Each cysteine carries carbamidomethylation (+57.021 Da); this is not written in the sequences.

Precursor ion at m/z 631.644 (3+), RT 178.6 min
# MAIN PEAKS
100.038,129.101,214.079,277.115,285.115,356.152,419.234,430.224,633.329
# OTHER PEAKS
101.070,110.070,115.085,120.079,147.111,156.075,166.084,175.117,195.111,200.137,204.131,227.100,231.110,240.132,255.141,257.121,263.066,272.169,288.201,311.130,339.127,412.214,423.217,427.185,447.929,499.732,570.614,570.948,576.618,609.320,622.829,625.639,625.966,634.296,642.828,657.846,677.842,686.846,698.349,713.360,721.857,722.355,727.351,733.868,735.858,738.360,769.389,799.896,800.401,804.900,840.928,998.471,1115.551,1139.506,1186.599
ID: [Acetyl]-GNAAAAKKGSEQESVKEF
Estimated confidence: 0.99
Other candidates: none
Modified residues: acetylation on the N-terminus | Monoisotopic mass: 1891.9276 Da | Share of listed intensity explained: 48% | Protein match: cAMP-dependent protein kinase catalytic subunit alpha (PRKACA, P17612) | Protein positions: 2-19 | Observed mass: 1891.910 Da
Ions assigned:
100.04: b1
101.07: Imm-Q
120.08: Imm-F
166.08: y1
200.14: int(AK)
214.08: b2
257.12: a3
277.12: y2-H2O
285.12: b3
339.13: b4-NH3
356.15: b4
423.22: y3
427.19: b5
609.32: y5
625.64: parent-H2O(3+)
625.97: parent-NH3(3+)
634.30: b13-NH3(2+)
698.35: y12(2+)
727.35: b15-NH3(2+)
733.87: y13(2+)
735.86: b15(2+)
738.36: y6
769.39: y14(2+)
799.90: b16(2+)
800.40: b16(2+) M+1
804.90: y15(2+)
1139.51: y10

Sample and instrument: Material from Homo sapiens was analysed. Which fragmentation method? HCD.